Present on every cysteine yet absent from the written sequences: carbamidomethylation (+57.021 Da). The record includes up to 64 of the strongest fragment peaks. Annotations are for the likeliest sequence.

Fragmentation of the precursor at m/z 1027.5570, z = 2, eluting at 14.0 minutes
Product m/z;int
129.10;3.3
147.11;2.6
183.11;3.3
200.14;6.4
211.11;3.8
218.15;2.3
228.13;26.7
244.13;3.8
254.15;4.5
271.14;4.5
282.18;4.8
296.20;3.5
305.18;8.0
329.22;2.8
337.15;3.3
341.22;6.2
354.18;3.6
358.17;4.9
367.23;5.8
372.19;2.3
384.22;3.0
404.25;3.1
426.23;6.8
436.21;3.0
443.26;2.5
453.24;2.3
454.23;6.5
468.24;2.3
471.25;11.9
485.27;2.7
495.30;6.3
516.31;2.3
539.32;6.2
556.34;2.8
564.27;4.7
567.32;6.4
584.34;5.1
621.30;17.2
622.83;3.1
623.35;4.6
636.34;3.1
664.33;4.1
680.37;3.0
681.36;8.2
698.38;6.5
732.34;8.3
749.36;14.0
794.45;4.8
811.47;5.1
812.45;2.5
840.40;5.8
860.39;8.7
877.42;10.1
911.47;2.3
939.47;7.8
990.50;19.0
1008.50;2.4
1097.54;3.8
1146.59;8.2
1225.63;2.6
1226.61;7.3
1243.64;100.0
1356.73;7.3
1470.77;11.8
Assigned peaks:
147.11  y1
218.15  y2
305.18  y3
404.25  y4
564.27  y5
621.30  y6
749.36  y7
877.42  y8
990.50  y9
1146.59  y11
1243.64  y12
1356.73  y13
1470.77  y14
228.13  b2
341.22  b3
485.27  b5
584.34  b6
698.38  b7
811.47  b8
129.10  y1-H2O
732.34  y7-NH3
860.39  y8-NH3
1225.63  y12-H2O
1226.61  y12-NH3
211.11  b2-NH3
468.24  b5-NH3
567.32  b6-NH3
680.37  b7-H2O
681.36  b7-NH3
200.14  a2
556.34  a6
244.13  SGV internal
254.15  PGV internal
271.14  GVN internal
358.17  SGVN internal
367.23  LPGV internal
372.19  NLSG internal
384.22  GVNL internal
623.35  PGVLQQ internal
Best candidate: LNLSGVNLPGVLQQGCVSAK
Posterior probability: 0.99
Molecular formula: C88H152N26O28S; Monoisotopic mass: 2053.0990 Da; Bonds covered: 16 of 19; Neutral mass: 2053.099 Da; Order not shown by the fragments: L1-N2, S4-G5, G10-V11

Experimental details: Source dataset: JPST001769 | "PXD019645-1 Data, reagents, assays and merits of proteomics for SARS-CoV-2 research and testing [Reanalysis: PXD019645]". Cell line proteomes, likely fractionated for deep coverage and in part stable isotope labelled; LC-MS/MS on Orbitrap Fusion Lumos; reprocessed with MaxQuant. The proteins were cleaved with trypsin. The mass spectrometer was Orbitrap Fusion Lumos.